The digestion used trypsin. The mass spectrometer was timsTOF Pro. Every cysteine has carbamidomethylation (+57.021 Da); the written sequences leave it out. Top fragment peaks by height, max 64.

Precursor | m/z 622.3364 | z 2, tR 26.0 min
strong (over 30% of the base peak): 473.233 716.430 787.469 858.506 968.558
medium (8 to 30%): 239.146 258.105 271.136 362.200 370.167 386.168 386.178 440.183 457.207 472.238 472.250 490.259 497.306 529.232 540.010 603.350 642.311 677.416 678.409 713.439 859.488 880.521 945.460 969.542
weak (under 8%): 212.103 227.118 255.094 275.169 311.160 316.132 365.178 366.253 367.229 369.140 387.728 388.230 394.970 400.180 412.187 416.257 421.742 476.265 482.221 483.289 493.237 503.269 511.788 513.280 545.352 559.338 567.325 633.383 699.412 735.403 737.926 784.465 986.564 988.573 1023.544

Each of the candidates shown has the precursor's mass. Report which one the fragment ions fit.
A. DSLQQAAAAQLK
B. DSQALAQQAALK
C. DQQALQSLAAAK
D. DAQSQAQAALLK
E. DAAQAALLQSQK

DAAQAALLQSQK, labeled E. The number of matched b and y ions is 0 for A, 0 for B, 0 for C, 0 for D and 11 for E.

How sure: secure
What each peak is:
858.51,y8
787.47,y7
716.43,y6
968.56,y9-H2O
473.23,y4-NH3
603.35,y5
490.26,y4
457.21,b5
362.20,y3
386.17,b4
258.11,b3
969.54,y9-NH3
472.25,y4-H2O
440.18,b5-NH3
699.41,y6-NH3
275.17,y2
986.56,y9
369.14,b4-NH3